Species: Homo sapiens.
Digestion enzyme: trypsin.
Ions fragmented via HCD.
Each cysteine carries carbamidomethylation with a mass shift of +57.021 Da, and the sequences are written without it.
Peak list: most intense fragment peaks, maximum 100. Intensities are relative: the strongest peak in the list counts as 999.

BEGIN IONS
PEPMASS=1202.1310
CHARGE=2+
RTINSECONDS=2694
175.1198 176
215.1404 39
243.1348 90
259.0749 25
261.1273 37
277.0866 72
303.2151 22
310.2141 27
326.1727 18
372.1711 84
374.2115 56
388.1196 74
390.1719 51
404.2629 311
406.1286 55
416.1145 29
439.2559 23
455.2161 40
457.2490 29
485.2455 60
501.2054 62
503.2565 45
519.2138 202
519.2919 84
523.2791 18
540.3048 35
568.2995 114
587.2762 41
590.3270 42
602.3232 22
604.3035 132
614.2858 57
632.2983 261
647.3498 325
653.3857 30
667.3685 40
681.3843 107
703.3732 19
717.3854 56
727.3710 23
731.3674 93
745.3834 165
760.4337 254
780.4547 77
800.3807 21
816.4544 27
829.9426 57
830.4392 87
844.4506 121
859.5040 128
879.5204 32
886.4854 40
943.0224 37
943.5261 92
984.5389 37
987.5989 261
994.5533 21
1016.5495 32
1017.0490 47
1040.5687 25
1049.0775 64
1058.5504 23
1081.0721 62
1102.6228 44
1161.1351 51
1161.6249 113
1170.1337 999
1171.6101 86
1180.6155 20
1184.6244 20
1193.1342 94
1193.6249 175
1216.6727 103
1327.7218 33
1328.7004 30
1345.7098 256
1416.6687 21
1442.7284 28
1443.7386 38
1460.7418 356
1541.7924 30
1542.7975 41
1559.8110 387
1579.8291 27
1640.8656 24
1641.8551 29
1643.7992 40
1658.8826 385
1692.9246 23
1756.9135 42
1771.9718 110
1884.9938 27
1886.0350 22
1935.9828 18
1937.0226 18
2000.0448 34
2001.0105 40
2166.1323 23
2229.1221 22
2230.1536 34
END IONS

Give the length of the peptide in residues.
21 residues.

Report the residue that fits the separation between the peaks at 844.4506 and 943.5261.
The match is valine (V): gap 99.0755, residue mass 99.0684.

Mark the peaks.
175.12: y1
303.22: y2
404.26: y3
519.29: y4
590.33: y5
647.35: y6
760.43: y7
859.50: y8
987.60: y9
1102.62: y10
1216.67: y11
1345.71: y12
1460.74: y13
1559.81: y14
1658.88: y15
829.94: y15++
1771.97: y16
886.49: y16++
943.02: y17++
1016.55: y18++
1081.07: y19++
243.13: b2
519.21: b4
632.30: b5
745.38: b6
844.45: b7
943.53: b8
1058.55: b9
1416.67: b12
1756.91: b15
2229.12: b20
1328.70: y12-NH3
1442.73: y13-H2O
1541.79: y14-H2O
1542.80: y14-NH3
1640.87: y15-H2O
1641.86: y15-NH3
455.22: b4-CH4SO
501.21: b4-H2O
568.30: b5-CH4SO
614.29: b5-H2O
681.38: b6-CH4SO
727.37: b6-H2O
780.45: b7-CH4SO
879.52: b8-CH4SO
994.55: b9-CH4SO
1579.83: b14-CH4SO
215.14: a2
604.30: a5
717.39: a6
816.45: a7
1170.13: parent-CH4SO++
1193.13: parent-H2O++
1193.62: parent-NH3++
259.07: EM(ox)-H2O internal
261.13: M(ox)L internal
277.09: EM(ox) internal
374.21: M(ox)LI internal
388.12: EEM(ox)-H2O internal
390.17: EM(ox)L internal
406.13: EEM(ox) internal
503.26: EM(ox)LI internal
830.44: y15++ 13C
1017.05: y18++ 13C
1443.74: y13-H2O 13C

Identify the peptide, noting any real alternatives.
LEEM(ox)LIVVDENDKVIGADTKR
Confidence in the match: confident, 99%

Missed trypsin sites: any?
Yes, 2; the enzyme did not cut after K13 and K20.

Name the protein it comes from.
Isopentenyl-diphosphate delta-isomerase 2 (IDI2, Q9BXS1), residues 17 to 37.

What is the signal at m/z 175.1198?
The ion y1 accounts for m/z 175.1198: the last residue (R), charge 1+.

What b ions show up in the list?
b2, b4, b5, b6, b7, b8, b9, b12, b15 and b20.